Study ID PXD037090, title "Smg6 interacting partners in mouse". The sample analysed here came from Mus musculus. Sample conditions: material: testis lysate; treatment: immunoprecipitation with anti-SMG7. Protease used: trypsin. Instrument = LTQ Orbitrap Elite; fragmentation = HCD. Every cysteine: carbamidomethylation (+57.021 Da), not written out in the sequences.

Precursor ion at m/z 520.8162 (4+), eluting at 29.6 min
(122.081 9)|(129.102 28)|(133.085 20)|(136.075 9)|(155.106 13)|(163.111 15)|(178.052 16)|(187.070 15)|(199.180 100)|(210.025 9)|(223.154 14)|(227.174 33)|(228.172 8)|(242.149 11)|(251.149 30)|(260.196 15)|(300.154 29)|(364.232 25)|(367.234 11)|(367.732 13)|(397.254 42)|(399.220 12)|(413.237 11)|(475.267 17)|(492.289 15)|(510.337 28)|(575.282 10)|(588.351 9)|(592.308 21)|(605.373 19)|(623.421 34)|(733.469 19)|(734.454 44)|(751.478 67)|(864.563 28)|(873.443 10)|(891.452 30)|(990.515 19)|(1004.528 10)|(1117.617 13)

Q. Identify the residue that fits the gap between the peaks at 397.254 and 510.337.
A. The gap is 113.083, which matches leucine or isoleucine (L/I), residue mass 113.084.

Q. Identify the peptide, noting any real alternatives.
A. LLGEIVKYSNVIQLLHIK
Match confidence: 0.99
Could also be: none found

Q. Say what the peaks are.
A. y2 260.20, y3 397.25, y4 510.34, y5 623.42, y6 751.48, y7 864.56, b2 227.17, b4 413.24, b10 1117.62, y1-H2O 129.10, y6-NH3 734.45, y6-NH3^2+ 367.73, a2 199.18, internal GE 187.07, internal LH-CO 223.15, internal VK 228.17, internal IQ 242.15, internal LH 251.15, internal LGE 300.15, internal LLH 364.23, internal GEIV 399.22, internal QLLH 492.29, Imm-Y 136.08

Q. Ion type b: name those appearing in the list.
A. b2, b4 and b10.

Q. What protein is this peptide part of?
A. Inositol 1,4,5-trisphosphate-gated calcium channel ITPR2 (Itpr2, Q9Z329), residues 110 to 127.

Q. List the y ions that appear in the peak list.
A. y2, y3, y4, y5, y6 and y7.

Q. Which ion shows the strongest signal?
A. m/z 199.180 is due to a2, that is, the first 2 residues (LL), charge 1+, minus CO.